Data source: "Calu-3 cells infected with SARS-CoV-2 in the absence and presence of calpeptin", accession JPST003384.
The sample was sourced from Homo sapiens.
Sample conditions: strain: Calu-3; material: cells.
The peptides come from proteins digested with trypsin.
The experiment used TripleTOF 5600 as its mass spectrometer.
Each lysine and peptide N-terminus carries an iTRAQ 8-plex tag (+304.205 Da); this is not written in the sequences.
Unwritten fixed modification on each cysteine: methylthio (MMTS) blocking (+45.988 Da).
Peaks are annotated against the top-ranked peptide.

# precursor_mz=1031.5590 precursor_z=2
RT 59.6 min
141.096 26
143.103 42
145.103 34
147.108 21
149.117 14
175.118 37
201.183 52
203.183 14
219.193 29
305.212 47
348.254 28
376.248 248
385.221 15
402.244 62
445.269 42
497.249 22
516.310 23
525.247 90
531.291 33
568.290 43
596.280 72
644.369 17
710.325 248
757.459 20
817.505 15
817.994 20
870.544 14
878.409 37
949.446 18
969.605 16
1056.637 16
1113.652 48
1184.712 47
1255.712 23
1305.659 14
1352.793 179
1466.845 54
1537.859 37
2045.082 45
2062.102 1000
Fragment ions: y1 (175.118) | cleaved tag (305.212) | a1 (348.254) | b1 (376.248) | y3-NH3 (385.221) | y3 (402.244) | a2 (497.249) | b2 (525.247) | y4 (531.291) | a3 (568.290) | b3 (596.280) | y5 (644.369) | b4 (710.325) | y6 (757.459) | y7 (870.544) | b6 (878.409) | b7 (949.446) | y8 (969.605) | y9 (1056.637) | y10 (1113.652) | y11 (1184.712) | y12 (1255.712) | b11 (1305.659) | y13 (1352.793) | y14 (1466.845) | y15 (1537.859) | precursor (2062.102)
Likeliest peptide: ACANPAAGSVILLENLR
Confidence: high
Lower-ranked matches: -
Monoisotopic mass: 2061.1018 Da | Cleavages seen: 15 of 16 | Source protein: Phosphoglycerate kinase 1 (PGK1, P00558) | Taxon: Homo sapiens | Neutral mass: 2061.103 Da | Residues the ladder does not order: N15-L16